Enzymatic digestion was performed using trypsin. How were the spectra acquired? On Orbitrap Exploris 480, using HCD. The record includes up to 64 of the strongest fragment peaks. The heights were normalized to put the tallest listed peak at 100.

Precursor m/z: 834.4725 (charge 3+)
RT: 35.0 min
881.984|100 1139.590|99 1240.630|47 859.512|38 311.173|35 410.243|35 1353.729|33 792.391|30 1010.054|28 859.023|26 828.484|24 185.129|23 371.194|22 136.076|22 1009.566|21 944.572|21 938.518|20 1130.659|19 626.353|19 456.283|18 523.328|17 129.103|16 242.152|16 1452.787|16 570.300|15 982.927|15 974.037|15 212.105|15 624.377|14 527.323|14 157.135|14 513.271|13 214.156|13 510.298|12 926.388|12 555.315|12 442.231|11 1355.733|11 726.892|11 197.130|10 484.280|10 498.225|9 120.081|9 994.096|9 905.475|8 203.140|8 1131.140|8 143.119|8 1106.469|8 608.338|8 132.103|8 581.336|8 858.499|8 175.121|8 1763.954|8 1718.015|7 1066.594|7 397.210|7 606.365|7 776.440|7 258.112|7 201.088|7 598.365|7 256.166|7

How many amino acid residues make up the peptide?
25 residues long.

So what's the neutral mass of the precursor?
Computed: 2500.396 Da. Method: (m/z − 1.00728) × 3.

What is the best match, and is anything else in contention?
LAEGLAALPNVVITPHIGSATTEAR [99%]

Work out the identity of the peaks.
175.121 [y1], 792.391 [y8], 905.475 [y9], 1139.590 [y11], 570.300 [y11^2], 1240.630 [y12], 1353.729 [y13], 1452.787 [y14], 726.892 [y14^2], 776.440 [y15^2], 881.984 [y17^2], 938.518 [y18^2], 974.037 [y19^2], 1009.566 [y20^2], 185.129 [b2], 371.194 [b4], 484.280 [b5], 555.315 [b6], 626.353 [b7], 608.338 [b7-H2O], 1130.659 [b12-H2O], 157.135 [a2], 456.283 [a5], 527.323 [a6], 201.088 [AE internal], 212.105 [PN internal], 242.152 [GLA internal], 256.166 [LAA internal], 258.112 [AEG internal], 311.173 [PNV internal], 410.243 [PNVV internal], 523.328 [PNVVI internal], 624.377 [PNVVIT internal]

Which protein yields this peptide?
D-glycerate dehydrogenase (C3Y92_17190, A0A4P6HNP9, Solidesulfovibrio carbinolicus), residues 273 to 297.

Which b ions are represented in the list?
b2, b4, b5, b6 and b7.

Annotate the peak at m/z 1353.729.
The ion y13 gives the peak at m/z 1353.729; it corresponds to the last 13 residues (ITPHIGSATTEAR), charge 1+.